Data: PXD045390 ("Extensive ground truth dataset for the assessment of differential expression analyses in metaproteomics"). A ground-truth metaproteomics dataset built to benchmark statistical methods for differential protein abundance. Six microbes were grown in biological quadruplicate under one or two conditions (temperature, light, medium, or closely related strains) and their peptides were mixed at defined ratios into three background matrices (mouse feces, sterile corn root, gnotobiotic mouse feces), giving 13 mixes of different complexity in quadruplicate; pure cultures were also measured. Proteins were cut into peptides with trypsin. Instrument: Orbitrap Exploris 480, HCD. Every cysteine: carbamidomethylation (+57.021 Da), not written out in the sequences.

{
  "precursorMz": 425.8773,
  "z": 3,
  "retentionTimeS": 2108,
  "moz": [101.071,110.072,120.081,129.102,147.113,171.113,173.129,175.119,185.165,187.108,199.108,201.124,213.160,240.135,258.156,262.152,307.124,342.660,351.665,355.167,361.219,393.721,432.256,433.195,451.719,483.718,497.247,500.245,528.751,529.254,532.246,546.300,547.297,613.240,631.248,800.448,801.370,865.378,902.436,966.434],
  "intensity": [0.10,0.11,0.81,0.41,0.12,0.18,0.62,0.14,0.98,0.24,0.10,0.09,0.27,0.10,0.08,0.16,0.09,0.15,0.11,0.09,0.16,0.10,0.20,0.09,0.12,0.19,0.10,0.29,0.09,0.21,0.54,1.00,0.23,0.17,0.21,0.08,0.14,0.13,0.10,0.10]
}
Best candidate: TGHSM(ox)TVNAVSR
Confidence: 0.99
PTMs: oxidation on M5
Mass error: +5.0 ppm
Precursor neutral mass: 1274.610 Da
Residues whose order the peaks leave open: T1-T6
Ions assigned: 546.300 = y5 | 631.248 = b6 | 432.256 = y4 | 613.240 = b6-H2O | 361.219 = y3 | 262.152 = y2 | 175.119 = y1 | 110.072 = Imm-H | 307.124 = b6-H2O^2